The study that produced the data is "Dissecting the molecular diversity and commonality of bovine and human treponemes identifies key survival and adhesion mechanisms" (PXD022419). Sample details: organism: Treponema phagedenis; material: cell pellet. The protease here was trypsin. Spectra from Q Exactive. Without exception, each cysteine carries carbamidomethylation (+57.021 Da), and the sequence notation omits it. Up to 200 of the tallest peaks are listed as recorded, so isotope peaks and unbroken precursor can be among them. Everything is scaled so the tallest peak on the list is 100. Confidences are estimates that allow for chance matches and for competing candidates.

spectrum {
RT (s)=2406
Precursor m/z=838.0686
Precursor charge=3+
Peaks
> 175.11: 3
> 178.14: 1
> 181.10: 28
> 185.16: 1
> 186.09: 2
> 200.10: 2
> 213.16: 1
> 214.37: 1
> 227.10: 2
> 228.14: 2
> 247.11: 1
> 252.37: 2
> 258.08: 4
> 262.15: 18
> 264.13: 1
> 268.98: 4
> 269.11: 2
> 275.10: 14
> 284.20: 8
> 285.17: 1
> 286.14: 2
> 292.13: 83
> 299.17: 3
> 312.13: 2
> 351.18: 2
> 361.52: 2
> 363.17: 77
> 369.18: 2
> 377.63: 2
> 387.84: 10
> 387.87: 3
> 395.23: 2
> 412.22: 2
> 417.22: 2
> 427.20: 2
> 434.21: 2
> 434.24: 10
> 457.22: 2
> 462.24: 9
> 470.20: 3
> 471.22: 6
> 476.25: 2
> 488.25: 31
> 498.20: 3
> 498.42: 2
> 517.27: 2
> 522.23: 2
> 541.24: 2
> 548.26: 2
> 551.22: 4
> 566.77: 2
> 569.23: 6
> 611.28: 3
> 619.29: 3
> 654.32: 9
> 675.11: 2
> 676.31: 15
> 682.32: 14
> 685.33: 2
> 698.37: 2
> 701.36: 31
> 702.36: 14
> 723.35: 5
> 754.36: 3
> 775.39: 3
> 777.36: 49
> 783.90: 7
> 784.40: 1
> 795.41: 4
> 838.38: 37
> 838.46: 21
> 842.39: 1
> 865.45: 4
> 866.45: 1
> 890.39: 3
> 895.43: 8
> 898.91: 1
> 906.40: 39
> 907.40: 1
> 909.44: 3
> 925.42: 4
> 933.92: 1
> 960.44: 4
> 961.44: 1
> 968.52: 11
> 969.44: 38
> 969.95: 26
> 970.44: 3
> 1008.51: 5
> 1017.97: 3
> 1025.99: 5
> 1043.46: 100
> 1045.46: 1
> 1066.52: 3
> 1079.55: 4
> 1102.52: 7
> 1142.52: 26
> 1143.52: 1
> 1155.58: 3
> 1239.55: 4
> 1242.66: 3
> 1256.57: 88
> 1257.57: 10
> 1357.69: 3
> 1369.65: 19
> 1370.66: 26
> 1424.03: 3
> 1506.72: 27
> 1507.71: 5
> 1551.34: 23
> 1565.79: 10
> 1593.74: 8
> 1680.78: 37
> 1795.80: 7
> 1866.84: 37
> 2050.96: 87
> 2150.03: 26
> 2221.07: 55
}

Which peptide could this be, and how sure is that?
* YQAVIAADSSHINVHETGMPESR	almost certain, 99%

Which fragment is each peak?
internal VI-CO: 185.16
internal QA: 200.10
internal VI: 213.16
internal PE: 227.10
internal IN: 228.14
y2+: 262.15
a2+: 264.13
b2-NH3+: 275.10
internal AVI: 284.20
b2+: 292.13
internal QAV: 299.17
internal SSH: 312.13
b3+: 363.17
a4+: 434.24
b4+: 462.24
y4-NH3+: 471.22
y4+: 488.25
y9++: 522.23
y5+: 619.29
y6+: 676.31
y12++: 685.33
y7+: 777.36
y8+: 906.40
y8+ isotope: 907.40
y17-NH3++: 925.42
y17++: 933.92
y18-H2O++: 960.44
y18++: 969.44
y19++: 1025.99
y9+: 1043.46
y20-H2O++: 1066.52
y21-NH3++: 1102.52
y10+: 1142.52
y10+ isotope: 1143.52
y11-NH3+: 1239.55
y11+: 1256.57
y11+ isotope: 1257.57
y12+: 1369.65
b13+: 1370.66
y13+: 1506.72
y14+: 1593.74
y15+: 1680.78
y16+: 1795.80
y17+: 1866.84
y19+: 2050.96
y20+: 2150.03
y21+: 2221.07

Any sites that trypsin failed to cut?
No site was missed.

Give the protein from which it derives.
Aminotransferase class V-fold PLP-dependent enzyme (FUT82_07715, A0A0B7GV82, Treponema phagedenis), residues 76 to 98.

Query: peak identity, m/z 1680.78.
That's y15+ at m/z 1680.78, in other words the last 15 residues (SSHINVHETGMPESR), charge 1+.